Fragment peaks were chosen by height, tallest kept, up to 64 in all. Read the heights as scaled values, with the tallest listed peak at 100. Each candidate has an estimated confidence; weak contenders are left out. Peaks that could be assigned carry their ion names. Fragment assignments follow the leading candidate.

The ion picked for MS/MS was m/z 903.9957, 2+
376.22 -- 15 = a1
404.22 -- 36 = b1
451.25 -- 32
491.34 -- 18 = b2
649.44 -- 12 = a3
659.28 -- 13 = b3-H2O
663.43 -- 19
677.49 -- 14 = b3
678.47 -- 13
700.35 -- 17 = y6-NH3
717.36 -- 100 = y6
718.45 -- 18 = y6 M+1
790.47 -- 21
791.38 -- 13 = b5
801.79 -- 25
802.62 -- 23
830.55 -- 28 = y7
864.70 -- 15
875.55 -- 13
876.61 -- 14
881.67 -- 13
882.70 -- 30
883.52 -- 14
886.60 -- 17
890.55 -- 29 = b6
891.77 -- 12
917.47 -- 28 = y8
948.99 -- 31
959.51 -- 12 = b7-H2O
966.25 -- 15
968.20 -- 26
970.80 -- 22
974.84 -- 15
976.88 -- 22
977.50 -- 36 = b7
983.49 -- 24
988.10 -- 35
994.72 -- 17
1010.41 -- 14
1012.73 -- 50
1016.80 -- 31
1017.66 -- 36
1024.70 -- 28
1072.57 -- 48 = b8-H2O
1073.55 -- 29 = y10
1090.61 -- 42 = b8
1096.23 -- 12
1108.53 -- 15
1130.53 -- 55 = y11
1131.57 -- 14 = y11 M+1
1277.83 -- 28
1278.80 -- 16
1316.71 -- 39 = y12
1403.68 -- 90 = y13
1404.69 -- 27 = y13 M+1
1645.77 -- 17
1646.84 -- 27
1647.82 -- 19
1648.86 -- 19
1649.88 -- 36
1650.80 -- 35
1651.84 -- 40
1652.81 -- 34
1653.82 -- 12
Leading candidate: (tmtpro)-VSWGGVSIPNSPFR
Confidence: firm
Other possibilities: nothing close
Mods: a TMTpro tag on the N-terminus
Elemental formula: C77[13C]7H128N20[15N]2O22
Theoretical neutral mass: 1805.9749 Da
Cleavages seen: 8 of 13
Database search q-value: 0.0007
Stretches of unproven order: P9-R14

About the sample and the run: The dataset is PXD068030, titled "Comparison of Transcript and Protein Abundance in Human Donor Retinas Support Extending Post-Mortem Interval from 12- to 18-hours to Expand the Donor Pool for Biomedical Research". Organism: Homo sapiens. Recorded for this sample: material: retina (macular punch inferior to fovea); mixed in multiplex: post-mortem interval 12 h and 18 h, 7 donors; fraction: high pH fraction 32% acetonitrile. Proteins were subjected to digestion with trypsin. Acquired on Orbitrap Eclipse with CID. Low-resolution MS/MS; allow 0.5 m/z on fragment masses.